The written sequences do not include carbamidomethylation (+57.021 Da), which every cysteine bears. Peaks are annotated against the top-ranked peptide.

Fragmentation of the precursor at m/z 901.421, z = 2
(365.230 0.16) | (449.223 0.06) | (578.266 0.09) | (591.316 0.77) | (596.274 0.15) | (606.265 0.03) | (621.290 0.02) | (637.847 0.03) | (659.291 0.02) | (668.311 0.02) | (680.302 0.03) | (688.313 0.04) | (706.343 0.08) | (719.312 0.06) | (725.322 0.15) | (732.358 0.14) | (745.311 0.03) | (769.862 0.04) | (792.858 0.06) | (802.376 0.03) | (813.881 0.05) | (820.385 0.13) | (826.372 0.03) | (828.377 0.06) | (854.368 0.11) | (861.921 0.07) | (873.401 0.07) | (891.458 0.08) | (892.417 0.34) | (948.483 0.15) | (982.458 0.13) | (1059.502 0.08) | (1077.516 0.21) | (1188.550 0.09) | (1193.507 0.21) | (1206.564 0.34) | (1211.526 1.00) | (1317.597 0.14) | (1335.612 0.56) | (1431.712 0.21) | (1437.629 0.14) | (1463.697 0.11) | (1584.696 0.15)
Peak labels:
449.22 → b3-H2O
578.27 → b4-H2O
591.32 → y5
596.27 → b4
606.27 → b9 2+
668.31 → y11 2+
706.34 → y6
719.31 → b11 2+
725.32 → b5
732.36 → y12 2+
792.86 → b12 2+
802.38 → y7-H2O
813.88 → y13 2+
820.39 → y7
828.38 → b13 2+
854.37 → b6
892.42 → precursor-H2O 2+
948.48 → y8
982.46 → b7
1059.50 → y9-H2O
1077.52 → y9
1188.55 → y10-H2O
1193.51 → b9-H2O
1206.56 → y10
1211.53 → b9
1317.60 → y11-H2O
1335.61 → y11
1437.63 → b11
1463.70 → y12
1584.70 → b12
Likeliest peptide: (fo)-FYKEEEKNDPEFAK
Assignment confidence: strong, 90%
Modified residues: formylation on the N-terminus
Monoisotopic mass: 1800.8206 Da
Matched intensity: 87%
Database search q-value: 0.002
From protein: Phosphoglycerate kinase 1, chloroplastic (PGK1, Q9LD57)
Position in protein: 198-211
Neutral mass: 1800.827 Da
Order taken from the database: P10-E11

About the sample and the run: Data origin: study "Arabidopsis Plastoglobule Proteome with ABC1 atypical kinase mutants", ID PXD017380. Sample: Arabidopsis thaliana. Experimental condition: strain: Col-0; time: 2.5 weeks growth; medium: soil, 16 hour photoperiod. Digestion of the proteins employed trypsin. The mass spectrometer used for acquisition was Q Exactive.